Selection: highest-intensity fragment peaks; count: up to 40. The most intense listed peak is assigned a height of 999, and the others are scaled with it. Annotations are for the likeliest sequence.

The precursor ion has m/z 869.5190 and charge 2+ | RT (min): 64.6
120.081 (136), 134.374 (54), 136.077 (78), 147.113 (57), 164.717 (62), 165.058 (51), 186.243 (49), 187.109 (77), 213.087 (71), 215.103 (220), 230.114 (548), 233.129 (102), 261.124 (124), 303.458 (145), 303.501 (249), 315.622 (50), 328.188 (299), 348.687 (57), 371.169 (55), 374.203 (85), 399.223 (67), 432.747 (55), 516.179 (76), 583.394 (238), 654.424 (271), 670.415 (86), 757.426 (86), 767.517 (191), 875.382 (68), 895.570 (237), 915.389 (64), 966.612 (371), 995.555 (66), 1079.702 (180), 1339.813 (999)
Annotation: 583.394 = y5, 654.424 = y6, 767.517 = y7, 895.570 = y8, 966.612 = y9, 1079.702 = y10, 1339.813 = y12, 670.415 = y12^2, 215.103 = b2, 328.188 = b3, 399.223 = b4, 187.109 = a2, 233.129 = int PY-CO, 261.124 = int PY, 136.077 = imm(Y)
Hits:
  DVLAPYLAQLAPVLVR: almost certain
Elemental formula: C82H136N20O21; Precursor error: +2.6 ppm; Matched intensity: 63%; Backbone bonds with an ion: 9 of 15; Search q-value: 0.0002; Protein match: Transportin-1 (Tnpo, Q86PD5); Taxon: Drosophila melanogaster; Order not shown by the fragments: D1-V2, P5-Y6, P12-R16

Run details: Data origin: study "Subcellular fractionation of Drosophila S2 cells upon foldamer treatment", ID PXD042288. Sample from Drosophila melanogaster. Conditions of this sample: material: cultured cells; medium: Schneider's Drosophila medium; time: 48 h. Cleaved with trypsin. Fragmentation by HCD; spectra measured on Q Exactive HF.